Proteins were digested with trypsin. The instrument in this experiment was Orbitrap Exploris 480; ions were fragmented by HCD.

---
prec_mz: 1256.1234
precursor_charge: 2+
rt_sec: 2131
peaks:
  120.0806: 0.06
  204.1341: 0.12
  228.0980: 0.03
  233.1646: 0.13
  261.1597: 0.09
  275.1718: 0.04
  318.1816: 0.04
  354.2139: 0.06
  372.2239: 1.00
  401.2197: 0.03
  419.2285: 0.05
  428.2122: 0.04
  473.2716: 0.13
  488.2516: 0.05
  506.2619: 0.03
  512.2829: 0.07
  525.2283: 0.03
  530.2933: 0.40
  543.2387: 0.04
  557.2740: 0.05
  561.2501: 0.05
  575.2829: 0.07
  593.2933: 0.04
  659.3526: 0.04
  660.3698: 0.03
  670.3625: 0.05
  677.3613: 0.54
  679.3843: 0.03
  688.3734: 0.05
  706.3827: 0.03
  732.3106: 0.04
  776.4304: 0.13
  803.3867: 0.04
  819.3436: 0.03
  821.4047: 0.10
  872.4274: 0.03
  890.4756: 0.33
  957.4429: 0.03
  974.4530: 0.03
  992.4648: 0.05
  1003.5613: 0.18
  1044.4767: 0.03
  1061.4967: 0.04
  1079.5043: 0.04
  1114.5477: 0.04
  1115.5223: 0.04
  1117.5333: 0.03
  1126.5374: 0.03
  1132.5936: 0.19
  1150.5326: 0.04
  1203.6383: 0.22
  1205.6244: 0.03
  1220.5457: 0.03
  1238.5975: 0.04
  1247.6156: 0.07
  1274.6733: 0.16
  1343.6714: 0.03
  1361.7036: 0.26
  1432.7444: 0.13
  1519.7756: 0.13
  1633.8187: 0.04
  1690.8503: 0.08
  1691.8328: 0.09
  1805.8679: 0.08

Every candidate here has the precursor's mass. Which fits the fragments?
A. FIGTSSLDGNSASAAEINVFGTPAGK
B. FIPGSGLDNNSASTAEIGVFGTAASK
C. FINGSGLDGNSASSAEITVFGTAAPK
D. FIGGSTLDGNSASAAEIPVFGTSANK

The answer is A, FIGTSSLDGNSASAAEINVFGTPAGK.

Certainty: 0.99
Labelled peaks:
- imm(F), 120.0806
- y2, 204.1341
- a2, 233.1646
- b2, 261.1597
- y3, 275.1718
- b3, 318.1816
- y4-H2O, 354.2139
- y4, 372.2239
- b4-H2O, 401.2197
- b4, 419.2285
- int(AEIN), 428.2122
- y5, 473.2716
- b5-H2O, 488.2516
- b5, 506.2619
- y6-H2O, 512.2829
- y6, 530.2933
- b6-H2O, 575.2829
- b6, 593.2933
- y7-H2O, 659.3526
- y7, 677.3613
- b7-H2O, 688.3734
- b7, 706.3827
- y8, 776.4304
- b8-H2O, 803.3867
- b8, 821.4047
- y9, 890.4756
- b10-H2O, 974.4530
- b10, 992.4648
- y10, 1003.5613
- b11-H2O, 1061.4967
- b11, 1079.5043
- y24-NH3^2, 1117.5333
- y11, 1132.5936
- b12, 1150.5326
- y12, 1203.6383
- b13-NH3, 1220.5457
- precursor-NH3^2, 1247.6156
- y13, 1274.6733
- y14, 1361.7036
- y15, 1432.7444
- y16, 1519.7756
- y17, 1633.8187
- y18, 1690.8503
- y19, 1805.8679